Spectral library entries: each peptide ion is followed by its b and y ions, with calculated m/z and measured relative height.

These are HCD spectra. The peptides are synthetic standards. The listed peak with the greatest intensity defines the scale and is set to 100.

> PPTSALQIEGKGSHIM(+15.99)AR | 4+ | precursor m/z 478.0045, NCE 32
<pre>
175.119 / 20 [y1]
195.113 / 4 [b2]
246.156 / 7 [y2]
253.641 / 3 [y4²⁺]
296.160 / 9 [b3]
322.171 / 4 [y5²⁺]
324.840 / 9 [y9³⁺]
367.854 / 6 [y10³⁺]
383.193 / 9 [b4]
393.191 / 15 [y3]
394.198 / 21 [y7²⁺]
405.549 / 9 [y11³⁺]
448.235 / 5 [y12³⁺]
454.230 / 100 [b5]
458.245 / 20 [y8²⁺]
486.756 / 87 [y9²⁺]
506.275 / 21 [b15³⁺]
506.276 / 21 [y4]
551.277 / 77 [y10²⁺]
567.314 / 80 [b6]
572.302 / 6 [y16³⁺]
604.653 / 33 [y17³⁺]
607.819 / 71 [y11²⁺]
643.334 / 14 [y5]
671.848 / 15 [y12²⁺]
695.372 / 52 [b7]
702.367 / 13 [b14²⁺]
728.390 / 10 [y13²⁺]
730.366 / 10 [y6]
763.909 / 7 [y14²⁺]
787.388 / 29 [y7]
807.425 / 12 [y15²⁺]
808.456 / 11 [b8]
857.949 / 11 [y16²⁺]
972.504 / 6 [y9]
</pre>

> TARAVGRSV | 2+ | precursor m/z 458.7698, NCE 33
<pre>
118.086 / 83 [y1]
173.092 / 37 [b2]
205.118 / 40 [y2]
329.193 / 17 [b3]
356.714 / 60 [b7²⁺]
372.727 / 14 [y7²⁺]
400.230 / 44 [b4]
408.246 / 12 [y8²⁺]
418.241 / 45 [y4]
499.299 / 14 [b5]
517.309 / 44 [y5]
588.346 / 100 [y6]
799.453 / 33 [b8]
</pre>

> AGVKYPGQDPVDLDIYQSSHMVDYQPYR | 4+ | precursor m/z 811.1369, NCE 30
<pre>
129.066 / 11 [b2]
175.119 / 25 [y1]
228.134 / 16 [b3]
356.229 / 29 [b4]
435.235 / 58 [y3]
458.730 / 21 [b9²⁺]
507.256 / 16 [b10²⁺]
519.293 / 97 [b5]
563.294 / 16 [y4]
604.779 / 15 [y9²⁺]
614.304 / 5 [b12²⁺]
616.345 / 5 [b6]
648.296 / 6 [y10²⁺]
672.316 / 5 [y16³⁺]
673.367 / 23 [b7]
691.812 / 15 [y11²⁺]
726.357 / 76 [y5]
728.359 / 8 [b14²⁺]
755.841 / 13 [y12²⁺]
776.032 / 15 [y19³⁺]
801.425 / 23 [b8]
814.374 / 5 [y20³⁺]
837.372 / 44 [y13²⁺]
841.384 / 47 [y6]
893.914 / 32 [y14²⁺]
916.452 / 100 [b9]
940.452 / 46 [y7]
951.428 / 46 [y15²⁺]
1007.970 / 28 [y16²⁺]
1065.484 / 59 [y17²⁺]
1071.493 / 44 [y8]
1115.018 / 11 [y18²⁺]
1163.544 / 27 [y19²⁺]
1208.552 / 18 [y9]
1221.057 / 7 [y20²⁺]
1227.600 / 10 [b12]
1295.584 / 18 [y10]
1382.616 / 34 [y11]
1510.674 / 19 [y12]
1673.738 / 10 [y13]
</pre>

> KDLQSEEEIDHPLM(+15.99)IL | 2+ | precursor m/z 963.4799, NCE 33
<pre>
132.102 / 6 [y1]
244.129 / 67 [b2]
245.186 / 12 [y2]
357.213 / 71 [b3]
392.221 / 39 [y3]
485.272 / 23 [b4]
505.305 / 10 [y4]
572.304 / 13 [b5]
602.358 / 74 [y5]
662.804 / 96 [b11²⁺]
701.346 / 24 [b6]
711.331 / 45 [b12²⁺]
739.417 / 19 [y6]
767.873 / 72 [b13²⁺]
830.389 / 24 [b7]
841.391 / 100 [b14²⁺]
854.444 / 16 [y7]
897.933 / 20 [b15²⁺]
959.432 / 27 [b8]
967.528 / 11 [y8]
1072.516 / 11 [b9]
1096.571 / 12 [y9]
1187.543 / 73 [b10]
1225.613 / 13 [y10]
1324.602 / 57 [b11]
1441.688 / 19 [y12]
</pre>

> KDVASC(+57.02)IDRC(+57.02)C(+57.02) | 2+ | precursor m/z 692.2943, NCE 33
<pre>
179.048 / 10 [y1]
244.129 / 45 [b2]
339.079 / 15 [y2]
343.198 / 33 [b3]
414.235 / 20 [b4]
442.165 / 1 [y6²⁺]
485.681 / 1 [y7²⁺]
495.180 / 52 [y3]
501.267 / 6 [b5]
523.258 / 3 [b9²⁺]
570.733 / 1 [y9²⁺]
603.274 / 6 [b10²⁺]
610.207 / 27 [y4]
661.297 / 4 [b6]
723.291 / 23 [y5]
774.381 / 3 [b7]
883.322 / 37 [y6]
889.408 / 6 [b8]
970.354 / 100 [y7]
1041.391 / 97 [y8]
1045.510 / 2 [b9]
1140.459 / 53 [y9]
1205.540 / 1 [b10]
1255.486 / 59 [y10]
</pre>

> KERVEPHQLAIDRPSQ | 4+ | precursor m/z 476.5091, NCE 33
<pre>
147.076 / 10 [y1]
207.627 / 1 [b3²⁺]
234.108 / 4 [y2]
258.145 / 1 [b2]
292.828 / 23 [b7³⁺]
321.682 / 3 [b5²⁺]
331.161 / 10 [y3]
335.514 / 48 [b8³⁺]
370.208 / 2 [b6²⁺]
373.209 / 13 [b9³⁺]
393.709 / 1 [y7²⁺]
396.888 / 7 [b10³⁺]
414.246 / 1 [b3]
421.226 / 1 [y11³⁺]
438.738 / 100 [b7²⁺]
464.241 / 3 [y12³⁺]
487.262 / 17 [y4]
497.263 / 1 [y13³⁺]
502.767 / 85 [b8²⁺]
513.314 / 1 [b4]
524.958 / 5 [b13³⁺]
559.309 / 24 [b9²⁺]
582.810 / 1 [y10²⁺]
586.320 / 24 [b15³⁺]
592.311 / 4 [y15³⁺]
594.828 / 22 [b10²⁺]
602.289 / 63 [y5]
631.336 / 1 [y11²⁺]
642.357 / 12 [b5]
715.373 / 49 [y6]
739.410 / 2 [b6]
786.410 / 44 [y7]
876.469 / 5 [b7]
899.495 / 9 [y8]
1027.553 / 1 [y9]
</pre>

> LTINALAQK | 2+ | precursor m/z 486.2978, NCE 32
<pre>
147.113 / 12 [y1]
215.139 / 55 [b2]
275.171 / 20 [y2]
322.690 / 1 [y6²⁺]
346.208 / 46 [y3]
379.232 / 5 [y7²⁺]
429.756 / 1 [y8²⁺]
442.266 / 3 [b4]
459.293 / 24 [y4]
513.303 / 6 [b5]
530.330 / 35 [y5]
644.373 / 100 [y6]
757.457 / 96 [y7]
858.504 / 48 [y8]
</pre>

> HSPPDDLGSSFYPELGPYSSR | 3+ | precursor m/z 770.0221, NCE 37
<pre>
175.119 / 31 [y1]
225.098 / 10 [b2]
262.151 / 5 [y2]
325.132 / 6 [b6²⁺]
349.183 / 5 [y3]
381.674 / 11 [b7²⁺]
410.185 / 13 [b8²⁺]
503.254 / 14 [y9²⁺]
512.246 / 4 [y4]
534.231 / 6 [b5]
609.299 / 14 [y5]
649.258 / 35 [b6]
666.321 / 54 [y6]
762.342 / 10 [b7]
779.405 / 40 [y7]
819.363 / 6 [b8]
908.447 / 19 [y8]
993.427 / 8 [b10]
1005.500 / 100 [y9]
1140.496 / 13 [b11]
1168.563 / 16 [y10]
</pre>

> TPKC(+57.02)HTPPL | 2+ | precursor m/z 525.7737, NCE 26
<pre>
132.102 / 1 [y1]
199.108 / 4 [b2]
229.155 / 22 [y2]
326.207 / 100 [y3]
363.174 / 2 [b6²⁺]
411.700 / 5 [b7²⁺]
426.723 / 9 [y7²⁺]
427.255 / 4 [y4]
460.226 / 7 [b8²⁺]
475.250 / 13 [y8²⁺]
487.233 / 1 [b4]
564.314 / 1 [y5]
624.292 / 8 [b5]
724.345 / 3 [y6]
725.340 / 59 [b6]
822.393 / 4 [b7]
852.440 / 5 [y7]
949.492 / 1 [y8]
</pre>

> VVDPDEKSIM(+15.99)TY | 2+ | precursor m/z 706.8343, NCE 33
<pre>
182.081 / 42 [y1]
199.144 / 100 [b2]
283.129 / 65 [y2]
314.171 / 57 [b3]
430.164 / 16 [y3]
543.248 / 5 [y4]
550.252 / 39 [y9²⁺]
655.293 / 7 [b6]
758.375 / 19 [y6]
870.420 / 9 [b8]
887.418 / 27 [y7]
1002.445 / 22 [y8]
1099.498 / 72 [y9]
1130.540 / 4 [b10]
1214.525 / 29 [y10]
</pre>

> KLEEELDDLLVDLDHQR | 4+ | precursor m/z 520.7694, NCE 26
<pre>
175.119 / 2 [y1]
220.622 / 2 [y3²⁺]
242.186 / 3 [b2]
278.135 / 1 [y4²⁺]
294.819 / 1 [y7³⁺]
303.178 / 4 [y2]
315.161 / 2 [b5²⁺]
332.514 / 4 [y8³⁺]
334.677 / 7 [y5²⁺]
370.208 / 3 [y9³⁺]
371.229 / 7 [b3]
371.703 / 1 [b6²⁺]
392.191 / 18 [y6²⁺]
408.551 / 1 [y10³⁺]
429.216 / 2 [b7²⁺]
440.236 / 9 [y3]
441.725 / 82 [y7²⁺]
446.893 / 1 [y11³⁺]
484.588 / 2 [y12³⁺]
486.730 / 4 [b8²⁺]
498.267 / 100 [y8²⁺]
500.271 / 9 [b4]
543.272 / 1 [b9²⁺]
554.809 / 25 [y9²⁺]
593.300 / 1 [b15³⁺]
612.323 / 38 [y10²⁺]
629.314 / 53 [b5]
668.347 / 9 [y5]
669.836 / 47 [y11²⁺]
726.378 / 5 [y12²⁺]
742.398 / 16 [b6]
783.374 / 24 [y6]
857.425 / 8 [b7]
882.443 / 13 [y7]
972.452 / 35 [b8]
995.527 / 3 [y8]
1085.536 / 11 [b9]
1198.620 / 1 [b10]
</pre>

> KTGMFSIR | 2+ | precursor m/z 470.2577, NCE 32
<pre>
175.119 / 15 [y1]
230.150 / 4 [b2]
287.171 / 1 [b3]
288.203 / 2 [y2]
327.176 / 1 [y5²⁺]
375.235 / 5 [y3]
418.212 / 1 [b4]
522.303 / 13 [y4]
565.280 / 1 [b5]
652.312 / 1 [b6]
653.344 / 6 [y5]
710.365 / 73 [y6]
765.396 / 1 [b7]
811.413 / 100 [y7]
</pre>

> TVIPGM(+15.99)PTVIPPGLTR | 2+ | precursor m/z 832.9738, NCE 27
<pre>
175.119 / 1 [y1]
201.123 / 15 [b2]
276.167 / 1 [y2]
314.207 / 4 [b3]
411.260 / 1 [b4]
446.272 / 1 [y4]
468.282 / 1 [b5]
525.819 / 2 [y10²⁺]
543.325 / 2 [y5]
599.337 / 3 [y11²⁺]
615.317 / 6 [b6]
640.378 / 41 [y6]
676.374 / 100 [y13²⁺]
712.370 / 13 [b7]
732.916 / 21 [y14²⁺]
753.462 / 11 [y7]
813.417 / 1 [b8]
852.530 / 3 [y8]
912.486 / 1 [b9]
953.578 / 2 [y9]
1025.570 / 3 [b10]
1050.631 / 41 [y10]
1197.666 / 1 [y11]
1254.688 / 2 [y12]
1351.740 / 15 [y13]
1464.824 / 1 [y14]
</pre>